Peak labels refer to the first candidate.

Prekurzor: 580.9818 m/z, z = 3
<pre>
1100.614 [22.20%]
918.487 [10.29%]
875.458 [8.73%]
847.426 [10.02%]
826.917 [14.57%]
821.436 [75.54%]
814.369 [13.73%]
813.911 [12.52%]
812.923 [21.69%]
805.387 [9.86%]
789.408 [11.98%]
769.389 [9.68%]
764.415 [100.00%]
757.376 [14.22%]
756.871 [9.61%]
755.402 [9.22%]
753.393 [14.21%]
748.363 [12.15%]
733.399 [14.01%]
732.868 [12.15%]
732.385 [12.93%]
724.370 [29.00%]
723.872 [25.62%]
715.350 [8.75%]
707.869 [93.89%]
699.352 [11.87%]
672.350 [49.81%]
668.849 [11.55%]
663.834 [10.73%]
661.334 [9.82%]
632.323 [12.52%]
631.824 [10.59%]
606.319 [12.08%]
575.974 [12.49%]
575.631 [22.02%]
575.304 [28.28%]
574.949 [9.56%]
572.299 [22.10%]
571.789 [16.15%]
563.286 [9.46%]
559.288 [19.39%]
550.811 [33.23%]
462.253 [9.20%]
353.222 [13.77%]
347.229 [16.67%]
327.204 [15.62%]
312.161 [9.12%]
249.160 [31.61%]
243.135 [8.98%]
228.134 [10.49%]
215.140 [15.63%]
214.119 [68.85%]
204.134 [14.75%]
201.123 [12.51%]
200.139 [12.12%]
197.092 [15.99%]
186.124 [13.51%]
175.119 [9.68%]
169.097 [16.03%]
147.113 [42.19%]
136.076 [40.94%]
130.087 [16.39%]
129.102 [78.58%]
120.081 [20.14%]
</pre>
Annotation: [(129.10, "y1-H2O"), (130.09, "y1-NH3"), (136.08, "immonium Y"), (147.11, "y1"), (186.12, "a2"), (197.09, "b2-NH3"), (200.14, "internal NL-CO"), (201.12, "internal TV"), (214.12, "b2"), (228.13, "internal NL"), (327.20, "b3"), (347.23, "y3"), (462.25, "y4"), (550.81, "y9^2+"), (575.30, "precursor-NH3^3+"), (606.32, "y10-H2O^2+"), (631.82, "b11-NH3^2+"), (632.32, "b11-NH3^2+ isotope"), (663.83, "y11-NH3^2+"), (672.35, "y11^2+"), (699.35, "y12-NH3^2+"), (707.87, "y12^2+"), (755.40, "y13-H2O^2+"), (764.42, "y13^2+"), (789.41, "b14-NH3^2+"), (812.92, "y14-NH3^2+"), (821.44, "y14^2+"), (875.46, "y7"), (1100.61, "y9")]
Match: VNLANEPKYHLDTVK [0.99]
Modifications: none
Mass error: +1.7 ppm
Bond coverage: 9 of 14
Stretches of unproven order: N5-E6, P7-K8, Y9-L11, T13-V14

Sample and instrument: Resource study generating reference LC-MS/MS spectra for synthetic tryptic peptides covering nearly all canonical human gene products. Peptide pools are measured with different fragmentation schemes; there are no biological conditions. Fragmentation | HCD. Origin: chemical peptide synthesis.